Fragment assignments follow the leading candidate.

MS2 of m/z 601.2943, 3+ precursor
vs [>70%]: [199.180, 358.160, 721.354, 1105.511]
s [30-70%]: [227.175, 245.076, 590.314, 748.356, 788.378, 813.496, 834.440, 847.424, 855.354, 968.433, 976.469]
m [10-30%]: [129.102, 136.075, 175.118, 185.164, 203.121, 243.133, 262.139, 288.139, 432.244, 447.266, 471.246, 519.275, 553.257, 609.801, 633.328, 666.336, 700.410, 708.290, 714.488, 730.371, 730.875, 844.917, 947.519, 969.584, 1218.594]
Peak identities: y(7) = 721.35; y(8) = 834.44; y(6) = 590.31; b(8) = 855.35; b(9) = 968.43; y(1)-H2O = 129.10; b(7) = 708.29; y(4) = 432.24; y(5) = 519.28; y(9) = 947.52; y(2) = 262.14
Plausible peptides:
1) GHQGPC(cam)AFLIMASGLDK	99%
PTMs: carbamidomethylation on C6 | Molecular formula: C78H124N22O23S2 | Precursor error: -2.2 ppm | Share of listed intensity explained: 32% | Measured neutral mass: 1800.861 Da
Further peaks fit a co-eluting peptide: ILDELIEEVDADKSGR, charge 3, m/z 601.31; its peaks: y(1) = 175.12; b(2) = 227.18; y(4) = 447.27; b(4) = 471.25; y(6) = 633.33; y(7) = 748.36; y(8) = 847.42; y(9) = 976.47; y(10) = 1105.51; y(11) = 1218.59

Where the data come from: Taxon: Nasonia vitripennis. Digestion: trypsin. Instrument | Q Exactive HF.